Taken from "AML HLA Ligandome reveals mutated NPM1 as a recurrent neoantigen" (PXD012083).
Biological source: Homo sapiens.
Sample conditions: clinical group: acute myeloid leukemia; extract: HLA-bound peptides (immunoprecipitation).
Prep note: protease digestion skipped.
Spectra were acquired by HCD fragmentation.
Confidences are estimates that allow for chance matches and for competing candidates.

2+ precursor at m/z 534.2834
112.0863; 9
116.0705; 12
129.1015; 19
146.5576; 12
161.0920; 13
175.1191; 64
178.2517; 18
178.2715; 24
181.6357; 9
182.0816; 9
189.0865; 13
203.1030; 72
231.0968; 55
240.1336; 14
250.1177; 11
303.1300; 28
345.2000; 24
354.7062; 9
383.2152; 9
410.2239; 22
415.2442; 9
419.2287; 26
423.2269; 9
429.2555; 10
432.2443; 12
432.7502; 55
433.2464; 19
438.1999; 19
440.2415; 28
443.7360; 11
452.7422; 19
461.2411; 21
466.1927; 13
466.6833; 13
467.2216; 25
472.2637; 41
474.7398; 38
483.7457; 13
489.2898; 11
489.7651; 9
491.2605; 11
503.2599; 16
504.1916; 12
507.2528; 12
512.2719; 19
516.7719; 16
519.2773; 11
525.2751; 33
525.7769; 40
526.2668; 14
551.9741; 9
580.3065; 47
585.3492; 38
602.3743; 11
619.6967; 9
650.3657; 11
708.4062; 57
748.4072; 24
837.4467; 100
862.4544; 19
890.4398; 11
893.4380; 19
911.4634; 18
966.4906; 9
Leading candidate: STNYLGTRR (99%)
Molecular formula: C44H74N16O15 | Theoretical neutral mass: 1066.5520 Da | Precursor error: +0.3 ppm | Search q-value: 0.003 | Measured neutral mass: 1066.552 Da | Residues the ladder does not order: S1-T2, G6-R8
Peaks accounted for: 112.09: R-NH3 immonium, 161.09: a2, 175.12: y1, 189.09: b2, 303.13: b3, 383.22: y6++, 415.24: y3-NH3, 438.20: a4, 440.24: y7++, 466.19: b4, 472.26: y4-NH3, 489.29: y4, 525.28: precursor-H2O++, 525.78: precursor-NH3++, 585.35: y5-NH3, 602.37: y5, 748.41: y6-NH3, 862.45: y7-NH3, 893.44: b8